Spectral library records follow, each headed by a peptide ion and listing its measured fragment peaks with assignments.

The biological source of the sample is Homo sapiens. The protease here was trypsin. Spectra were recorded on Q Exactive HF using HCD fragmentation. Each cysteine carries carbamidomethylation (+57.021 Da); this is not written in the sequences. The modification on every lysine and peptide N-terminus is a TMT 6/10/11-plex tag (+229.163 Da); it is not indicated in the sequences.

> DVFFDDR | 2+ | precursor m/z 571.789
110.0716	28	?
112.0872	14	immonium R-NH3
115.0868	11	?
116.0708	12	?
120.0810	52	immonium F
136.0757	29	?
158.0560	13	?
158.0924	20	y1-NH3
175.1189	100	y1
186.1529	8	?
208.7249	8	?
230.1700	87	intact tag
230.1764	41	?
233.1283	10	?
273.1192	16	y2-NH3
273.2119	22	?
290.1457	93	y2
301.2060	16	?
317.2017	8	a1
345.1965	62	b1
372.2444	43	?
376.2754	33	?
384.2965	21	?
415.2856	15	?
416.2703	18	a2
443.2810	72	?
444.2652	32	b2
472.2997	9	?
486.2893	12	?
544.3302	36	?
563.3392	10	a3
591.3340	29	b3
602.3348	11	?
614.3490	29	?
622.3025	13	?
713.4144	14	?
751.3462	8	?
798.3775	17	y6
842.4593	17	?
853.4290	14	b5
Confidence in the match: 98%

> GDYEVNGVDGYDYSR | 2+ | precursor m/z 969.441
112.0872	8	immonium R-NH3
116.0709	7	?
136.0757	49	immonium Y
158.0924	17	y1-NH3
175.1189	42	y1
185.1272	13	?
188.1595	6	?
230.1702	42	intact tag
245.1243	18	y2-NH3
251.1024	15	internal YS
262.1508	9	y2
279.0975	10	internal DY
287.1914	9	b1
330.2337	12	?
336.1188	16	internal DGY
355.2326	7	?
402.2184	80	b2
407.2038	8	y3-H2O
408.1875	9	y3-NH3
425.2139	85	y3
484.2756	7	?
537.2870	14	a3
565.2818	23	b3
666.3293	32	a4
694.3240	81	b4
760.3255	100	y6
765.3979	13	a5
793.3923	23	b5
907.4352	22	b6
926.5181	32	?
952.4976	31	?
964.4571	26	b7
1031.4426	8	y9
1035.5308	6	a8
1063.5256	8	b8
1145.4850	7	y10
1178.5513	17	b9
1244.5543	10	y11
1536.6576	9	y13
1780.7506	7	?
Confidence in the match: 99%

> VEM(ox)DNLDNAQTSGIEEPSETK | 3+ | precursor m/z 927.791
143.1178	10	?
175.1189	10	?
185.0920	7	internal PS
212.1028	8	?
213.0869	14	?
230.1702	53	intact tag
230.1765	10	?
301.2432	7	a1
329.2385	12	b1
376.2754	29	y1
386.2603	7	?
417.6963	7	?
458.2811	16	b2
474.2385	9	?
477.3233	35	y2
555.3339	16	?
592.2925	8	?
605.3163	11	b3
606.3655	12	y3
624.2921	22	?
656.3445	14	b4-CH4SO
667.3972	7	?
693.3976	19	y4
720.3428	9	b4
767.4130	10	?
770.3876	13	b5-CH4SO
772.4396	7	y5-H2O
790.4503	100	y5
834.3861	27	b5
883.4724	9	b6-CH4SO
901.4816	10	y6-H2O
919.4940	15	y6
947.4704	13	b6
998.4993	20	b7-CH4SO
1030.5251	7	y7-H2O
1048.5350	19	y7
1062.4976	15	b7
1112.5417	13	b8-CH4SO
1176.5393	10	b8
1247.5780	10	b9
Confidence in the match: 99%

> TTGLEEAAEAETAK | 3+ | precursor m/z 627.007
120.0809	11	?
136.0757	9	?
155.0815	10	internal TA-H2O
173.0921	19	internal TA
175.1188	9	?
183.0764	8	internal EA-H2O
201.0868	36	internal EA
212.1028	11	?
213.0869	9	?
230.1702	49	intact tag
230.1764	10	?
241.0817	18	internal EE-H2O
259.0923	26	internal EE
311.1711	8	?
331.2178	8	b1
366.2103	17	y5-NH3 2+
376.2754	80	y1
430.7317	26	y6-NH3 2+
447.3124	62	y2
463.3065	9	?
466.2503	12	y7-NH3 2+
489.2867	40	b3
548.3604	61	y3
549.2827	11	?
574.3762	17	a4
591.2729	12	?
602.3708	89	b4
659.3922	13	y4-H2O
677.4028	29	y4
690.3410	17	?
703.4186	10	a5
731.4129	100	b5
748.4393	23	y5
789.4090	10	?
832.4614	11	a6
860.4556	99	b6
903.4521	19	?
931.4926	44	b7
1000.5054	29	?
1002.5295	16	b8
Confidence in the match: 99%

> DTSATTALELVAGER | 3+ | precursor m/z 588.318
120.0810	50	?
136.0757	85	?
158.0924	23	y1-NH3
167.0815	26	?
175.1190	84	y1
187.0713	23	internal GE
215.1390	27	internal LE-CO
230.1701	34	intact tag
230.1765	25	?
243.1339	41	internal LE
273.0828	26	?
344.1563	26	y3-NH3
345.1963	17	b1
361.1827	48	y3
376.2755	51	?
384.2961	52	?
385.6978	100	?
394.7029	48	?
415.1937	24	y4-NH3
430.2213	31	?
432.2199	77	y4
446.2444	18	b2
473.3283	39	?
515.2662	30	b3-H2O
531.2885	86	y5
533.2768	72	b3
547.3594	43	?
576.3191	19	a4
604.3140	77	b4
644.3723	73	y6
687.3510	54	b5-H2O
705.3616	42	b5
773.4147	63	y7
788.3986	74	b6-H2O
806.4088	45	b6
825.4491	19	?
859.4359	30	b7-H2O
877.4464	74	b7
886.4991	32	y8
957.5369	16	y9
Confidence in the match: 99%